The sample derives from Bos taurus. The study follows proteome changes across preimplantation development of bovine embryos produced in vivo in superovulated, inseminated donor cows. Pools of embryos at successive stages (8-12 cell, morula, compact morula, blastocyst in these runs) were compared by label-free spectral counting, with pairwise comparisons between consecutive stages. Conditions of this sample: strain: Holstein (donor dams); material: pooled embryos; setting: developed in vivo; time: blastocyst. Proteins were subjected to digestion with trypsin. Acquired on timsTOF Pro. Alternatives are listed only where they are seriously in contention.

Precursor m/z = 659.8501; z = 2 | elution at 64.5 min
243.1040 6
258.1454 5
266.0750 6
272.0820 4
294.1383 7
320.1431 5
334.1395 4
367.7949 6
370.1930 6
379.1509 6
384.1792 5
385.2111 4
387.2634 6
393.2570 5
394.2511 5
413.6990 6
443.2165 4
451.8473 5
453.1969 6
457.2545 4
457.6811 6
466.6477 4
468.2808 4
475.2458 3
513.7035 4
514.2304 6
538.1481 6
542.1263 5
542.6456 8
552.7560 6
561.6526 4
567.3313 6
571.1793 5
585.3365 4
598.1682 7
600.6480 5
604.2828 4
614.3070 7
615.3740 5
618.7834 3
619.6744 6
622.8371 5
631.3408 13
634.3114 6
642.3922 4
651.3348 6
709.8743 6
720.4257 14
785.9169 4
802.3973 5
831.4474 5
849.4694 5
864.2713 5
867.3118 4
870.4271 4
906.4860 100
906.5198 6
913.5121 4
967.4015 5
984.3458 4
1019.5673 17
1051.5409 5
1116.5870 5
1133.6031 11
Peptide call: GQNLGEVDIFVK
Estimated confidence: 99%
Modifications: none
Error: -5.5 ppm
Explained intensity: 40%
Backbone bonds with an ion: 6 of 11
Protein's organism: Bos taurus
Neutral mass: 1317.686 Da
Labelled peaks:
243.1040 6 ?
258.1454 5 ?
266.0750 6 ?
272.0820 4 ?
294.1383 7 ?
320.1431 5 ?
334.1395 4 ?
367.7949 6 ?
370.1930 6 ?
379.1509 6 ?
384.1792 5 ?
385.2111 4 ?
387.2634 6 ?
393.2570 5 ?
394.2511 5 ?
413.6990 6 ?
443.2165 4 ?
451.8473 5 ?
453.1969 6 ?
457.2545 4 ?
457.6811 6 ?
466.6477 4 ?
468.2808 4 ?
475.2458 3 ?
513.7035 4 ?
514.2304 6 ?
538.1481 6 ?
542.1263 5 ?
542.6456 8 ?
552.7560 6 ?
561.6526 4 ?
567.3313 6 ?
571.1793 5 ?
585.3365 4 ?
598.1682 7 ?
600.6480 5 ?
604.2828 4 ?
614.3070 7 ?
615.3740 5 ?
618.7834 3 ?
619.6744 6 ?
622.8371 5 y(11)-NH3^2+
631.3408 13 y(11)^2+
634.3114 6 ?
642.3922 4 ?
651.3348 6 p-NH3^2+
709.8743 6 ?
720.4257 14 y(6)
785.9169 4 ?
802.3973 5 ?
831.4474 5 y(7)-H2O
849.4694 5 y(7)
864.2713 5 ?
867.3118 4 ?
870.4271 4 ?
906.4860 100 y(8)
906.5198 6 ?
913.5121 4 ?
967.4015 5 ?
984.3458 4 ?
1019.5673 17 y(9)
1051.5409 5 ?
1116.5870 5 y(10)-NH3
1133.6031 11 y(10)